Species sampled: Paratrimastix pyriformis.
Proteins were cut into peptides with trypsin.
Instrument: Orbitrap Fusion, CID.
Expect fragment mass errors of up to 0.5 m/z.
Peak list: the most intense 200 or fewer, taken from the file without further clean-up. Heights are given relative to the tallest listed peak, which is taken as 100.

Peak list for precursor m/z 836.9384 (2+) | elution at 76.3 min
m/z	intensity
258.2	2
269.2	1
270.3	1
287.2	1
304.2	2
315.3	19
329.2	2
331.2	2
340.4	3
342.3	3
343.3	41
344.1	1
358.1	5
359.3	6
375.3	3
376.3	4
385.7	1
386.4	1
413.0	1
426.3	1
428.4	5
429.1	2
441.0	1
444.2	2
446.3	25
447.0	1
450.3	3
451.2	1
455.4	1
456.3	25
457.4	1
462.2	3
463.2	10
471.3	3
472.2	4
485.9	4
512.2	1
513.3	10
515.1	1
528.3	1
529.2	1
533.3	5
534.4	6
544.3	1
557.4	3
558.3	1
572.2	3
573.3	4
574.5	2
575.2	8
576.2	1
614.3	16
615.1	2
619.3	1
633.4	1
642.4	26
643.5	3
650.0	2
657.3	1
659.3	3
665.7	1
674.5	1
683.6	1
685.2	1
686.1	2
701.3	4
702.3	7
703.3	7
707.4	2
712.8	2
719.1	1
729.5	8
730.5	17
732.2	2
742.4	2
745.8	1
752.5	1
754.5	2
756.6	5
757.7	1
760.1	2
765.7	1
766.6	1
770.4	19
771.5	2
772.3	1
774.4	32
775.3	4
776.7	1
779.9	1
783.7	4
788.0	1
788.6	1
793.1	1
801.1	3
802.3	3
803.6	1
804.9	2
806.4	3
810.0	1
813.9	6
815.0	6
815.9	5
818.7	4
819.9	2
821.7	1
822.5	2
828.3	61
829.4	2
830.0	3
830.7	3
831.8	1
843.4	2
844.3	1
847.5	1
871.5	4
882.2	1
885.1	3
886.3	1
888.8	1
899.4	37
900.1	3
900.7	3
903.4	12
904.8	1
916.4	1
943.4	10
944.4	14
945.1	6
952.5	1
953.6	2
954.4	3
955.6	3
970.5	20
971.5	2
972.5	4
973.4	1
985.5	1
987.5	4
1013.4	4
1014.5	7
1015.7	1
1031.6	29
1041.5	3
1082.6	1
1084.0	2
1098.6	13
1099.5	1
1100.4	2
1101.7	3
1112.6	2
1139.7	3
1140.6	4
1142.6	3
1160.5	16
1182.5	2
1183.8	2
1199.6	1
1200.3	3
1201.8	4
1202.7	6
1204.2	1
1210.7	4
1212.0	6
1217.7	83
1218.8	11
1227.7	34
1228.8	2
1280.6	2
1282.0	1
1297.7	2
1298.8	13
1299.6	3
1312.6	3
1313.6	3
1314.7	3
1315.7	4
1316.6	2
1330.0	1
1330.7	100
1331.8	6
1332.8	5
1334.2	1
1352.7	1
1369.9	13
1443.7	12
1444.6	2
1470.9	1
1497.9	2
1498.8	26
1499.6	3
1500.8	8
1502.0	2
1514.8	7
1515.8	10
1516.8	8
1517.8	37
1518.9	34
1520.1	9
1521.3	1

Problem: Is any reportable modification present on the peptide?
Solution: Yes (a TMT 6/10/11-plex tag on the N-terminus).

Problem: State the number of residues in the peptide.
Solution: Length: 13 residues.

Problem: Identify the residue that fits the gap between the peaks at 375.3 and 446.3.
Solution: The distance between the peaks is 71.0, which fits the residue mass of alanine (A), 71.0.

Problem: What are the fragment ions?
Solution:
m/z 1330.7: y12
m/z 1217.7: y11
m/z 828.3: parent-H2O++
m/z 343.3: b1
m/z 899.4: b6
m/z 1227.7: b9
m/z 774.4: y7
m/z 1031.6: y9
m/z 642.4: b4
m/z 1498.8: b12
m/z 446.3: y4
m/z 456.3: b2
m/z 970.5: b7
m/z 770.4: b5
m/z 315.3: a1
m/z 614.3: a4
m/z 1160.5: y10
m/z 1298.8: b10
m/z 1098.6: b8
m/z 1369.9: b11
m/z 903.4: y8
m/z 1218.8: y11 isotope
m/z 513.3: b3
m/z 575.2: y5
m/z 703.3: y6
m/z 1014.5: y9-NH3
m/z 1331.8: y12 isotope
m/z 775.3: y7 isotope
m/z 1210.7: b9-NH3
m/z 375.3: y3
m/z 1142.6: y10-H2O
m/z 1313.6: y12-NH3
m/z 643.5: b4 isotope
m/z 1499.6: b12 isotope
m/z 1299.6: b10 isotope
m/z 557.4: y5-H2O
m/z 1314.7: y12-NH3 isotope
m/z 1312.6: y12-H2O
m/z 1228.8: b9 isotope
m/z 304.2: y2
m/z 971.5: b7 isotope
m/z 771.5: b5 isotope
m/z 576.2: y5 isotope
m/z 558.3: y5-H2O isotope
m/z 1099.5: b8 isotope
m/z 457.4: b2 isotope

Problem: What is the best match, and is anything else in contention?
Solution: (+229.16)-IIGEQEAQEAAER
Confidence: 0.99
Other contenders: nothing close

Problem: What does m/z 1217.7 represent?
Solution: Assignment for m/z 1217.7: y11, i.e. the last 11 residues (GEQEAQEAAER), charge 1+.